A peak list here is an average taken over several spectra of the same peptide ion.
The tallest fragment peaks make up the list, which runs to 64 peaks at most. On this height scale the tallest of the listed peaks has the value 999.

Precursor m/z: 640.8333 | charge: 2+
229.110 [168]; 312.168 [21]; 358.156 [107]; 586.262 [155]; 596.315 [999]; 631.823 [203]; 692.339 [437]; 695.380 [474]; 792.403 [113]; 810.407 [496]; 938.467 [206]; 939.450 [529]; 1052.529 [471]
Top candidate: EVLEDVGQVHR
How sure: high
Close rivals: -
Elemental formula: C54H89N17O19; Matched intensity: 82%; Backbone bonds with an ion: 6 of 10
Peak annotations:
229.110 [168] [unknown]; 312.168 [21] [y2]; 358.156 [107] [LED internal]; 586.262 [155] [b5]; 596.315 [999] [y5]; 631.823 [203] [prec-H2O^2]; 692.339 [437] [unknown]; 695.380 [474] [y6]; 792.403 [113] [y7-H2O]; 810.407 [496] [y7]; 938.467 [206] [unknown]; 939.450 [529] [y8]; 1052.529 [471] [y9]

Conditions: Sample origin: Zea mays. Peptide fragmentation: CID.